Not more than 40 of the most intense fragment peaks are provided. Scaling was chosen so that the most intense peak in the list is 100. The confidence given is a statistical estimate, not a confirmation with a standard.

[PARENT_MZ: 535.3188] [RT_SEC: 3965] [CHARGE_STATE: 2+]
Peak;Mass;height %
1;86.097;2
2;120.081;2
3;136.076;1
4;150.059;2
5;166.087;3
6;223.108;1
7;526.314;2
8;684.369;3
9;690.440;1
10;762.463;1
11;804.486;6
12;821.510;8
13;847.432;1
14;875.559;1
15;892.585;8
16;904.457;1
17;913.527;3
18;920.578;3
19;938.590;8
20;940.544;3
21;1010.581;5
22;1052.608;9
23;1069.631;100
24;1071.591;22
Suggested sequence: RPRLALNVM
Match probability: 90%
PTMs: none
Bonds covered: 3 of 8
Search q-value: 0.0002
Protein match: Lipid scramblase CLPTM1L (CLPTM1L, Q96KA5)
Species: Homo sapiens
Measured neutral mass: 1068.623 Da
Peak identities: 150.06: y1, 913.53: y8, 821.51: b7, 920.58: b8, 690.44: b6-NH3, 804.49: b7-NH3, 892.59: a8, 526.31: prec-H2O 2+, 1069.63: prec, 86.10: immonium L/I

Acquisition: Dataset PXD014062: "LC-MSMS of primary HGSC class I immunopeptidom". Species sampled: Homo sapiens. Conditions of this sample: material: ovarian tumor tissue; clinical group: high-grade serous ovarian carcinoma; extract: MHC class I immunoprecipitated peptides (W6/32). Keep in mind that nobody digested this sample with a protease before measuring it. What were the spectra measured on? Q Exactive HF.